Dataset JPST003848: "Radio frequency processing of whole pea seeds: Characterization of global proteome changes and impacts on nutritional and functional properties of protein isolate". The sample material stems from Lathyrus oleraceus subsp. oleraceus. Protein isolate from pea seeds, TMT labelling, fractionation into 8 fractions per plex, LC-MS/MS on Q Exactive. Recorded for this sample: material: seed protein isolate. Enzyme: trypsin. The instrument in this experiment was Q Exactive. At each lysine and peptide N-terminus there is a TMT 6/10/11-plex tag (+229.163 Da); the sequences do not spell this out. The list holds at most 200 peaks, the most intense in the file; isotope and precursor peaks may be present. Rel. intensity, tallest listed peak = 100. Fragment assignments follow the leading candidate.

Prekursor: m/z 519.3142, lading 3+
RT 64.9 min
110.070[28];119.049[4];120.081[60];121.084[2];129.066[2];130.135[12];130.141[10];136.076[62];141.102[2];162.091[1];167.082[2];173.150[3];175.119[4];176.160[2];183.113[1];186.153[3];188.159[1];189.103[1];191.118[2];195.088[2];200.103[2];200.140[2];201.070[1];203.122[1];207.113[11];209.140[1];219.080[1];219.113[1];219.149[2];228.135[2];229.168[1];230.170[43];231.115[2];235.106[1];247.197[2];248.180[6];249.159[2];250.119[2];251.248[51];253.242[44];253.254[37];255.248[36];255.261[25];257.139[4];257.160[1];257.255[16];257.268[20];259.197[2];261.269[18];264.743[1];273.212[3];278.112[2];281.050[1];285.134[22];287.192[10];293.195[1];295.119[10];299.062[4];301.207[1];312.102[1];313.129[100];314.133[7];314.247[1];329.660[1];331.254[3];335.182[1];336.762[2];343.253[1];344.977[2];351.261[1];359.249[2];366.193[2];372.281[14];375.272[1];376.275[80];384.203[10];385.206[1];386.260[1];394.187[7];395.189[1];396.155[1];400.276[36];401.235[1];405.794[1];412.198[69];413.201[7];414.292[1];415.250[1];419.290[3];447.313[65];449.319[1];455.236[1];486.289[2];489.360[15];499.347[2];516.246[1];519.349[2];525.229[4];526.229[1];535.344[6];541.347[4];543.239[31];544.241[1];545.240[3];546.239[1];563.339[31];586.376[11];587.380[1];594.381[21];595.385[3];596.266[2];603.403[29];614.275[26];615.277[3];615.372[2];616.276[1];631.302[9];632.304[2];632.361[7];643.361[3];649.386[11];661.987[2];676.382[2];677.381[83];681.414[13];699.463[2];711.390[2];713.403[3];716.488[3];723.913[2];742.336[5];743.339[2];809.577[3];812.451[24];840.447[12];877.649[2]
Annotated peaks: 677.381: b4, 376.275: y1, 136.076: Imm-Y, 230.170: whole tag, 400.276: b2, 563.339: b3, 603.403: y3, 812.451: a5, 489.360: y2, 372.281: a2, 840.447: b5, 130.135: reporter ion, 586.376: y3-NH3, 649.386: a4, 287.192: b1, 130.141: reporter ion, 535.344: a3, 716.488: y4, 359.249: y1-NH3, 259.197: a1, 699.463: y4-NH3, 587.380: y3-NH3+i
Top candidate: GLYNYLNLK [99%]
Mods: only the fixed ones
Chemical formula: C68[13C]8H120N14[15N]2O18
Precursor mass error: +2.1 ppm
Intensity explained: 35%
Backbone bonds with an ion: 8 of 8
Source protein: Cytochrome P450 (KIW84_045014, A0A9D4XK08)
Taxon: Pisum sativum
Order not shown by the fragments: none